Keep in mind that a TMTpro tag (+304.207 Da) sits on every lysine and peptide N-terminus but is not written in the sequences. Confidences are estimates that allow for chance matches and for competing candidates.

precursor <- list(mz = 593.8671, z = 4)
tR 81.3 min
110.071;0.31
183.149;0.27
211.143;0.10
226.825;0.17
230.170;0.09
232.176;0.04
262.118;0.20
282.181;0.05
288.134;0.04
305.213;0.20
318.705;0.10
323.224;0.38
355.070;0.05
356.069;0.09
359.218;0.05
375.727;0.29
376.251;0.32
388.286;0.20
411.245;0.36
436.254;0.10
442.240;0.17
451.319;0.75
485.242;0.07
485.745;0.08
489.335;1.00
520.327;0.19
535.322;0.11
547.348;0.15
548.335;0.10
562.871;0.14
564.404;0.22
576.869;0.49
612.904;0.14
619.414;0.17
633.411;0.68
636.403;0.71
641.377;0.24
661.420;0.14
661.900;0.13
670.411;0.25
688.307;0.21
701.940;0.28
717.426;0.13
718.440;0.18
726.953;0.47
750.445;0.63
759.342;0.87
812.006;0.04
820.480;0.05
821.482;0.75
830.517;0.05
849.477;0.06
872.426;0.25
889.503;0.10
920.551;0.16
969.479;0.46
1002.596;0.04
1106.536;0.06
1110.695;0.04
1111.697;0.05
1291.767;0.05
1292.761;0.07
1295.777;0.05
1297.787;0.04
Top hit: AIFNAVLDKNNIK
Reliability: 0.99
Calculated mass: 2371.4409 Da
Mass error: -0.7 ppm
Backbone bonds with an ion: 10 of 12
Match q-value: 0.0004
From protein: Uncharacterized protein (Bd2391, Q6MKJ7)
Residues: 106-118
Neutral mass: 2371.439 Da
Order not shown by the fragments: K9-N11
Fragment matches: 262.118: int FN; 305.213: tag ion; 376.251: b1+; 451.319: y1+; 489.335: b2+; 547.348: int KN; 548.335: int DK; 564.404: y2+; 612.904: y5++; 636.403: b3+; 661.420: y3-NH3+; 661.900: y6-NH3++; 670.411: y6++; 718.440: y7-NH3++; 726.953: y7++; 750.445: b4+; 812.006: y9++; 821.482: b5+; 920.551: b6+

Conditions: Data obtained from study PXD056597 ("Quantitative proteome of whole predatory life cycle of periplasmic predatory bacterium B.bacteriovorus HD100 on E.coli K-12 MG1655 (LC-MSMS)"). The sample analysed here came from Bdellovibrio bacteriovorus HD100. The sample: strain: HD100 and K-12 MG1655; material: cell pellet; genotype: wild type; medium: Ca/HEPES buffer. Cleaved with trypsin. The instrument in this experiment was Orbitrap Fusion Lumos.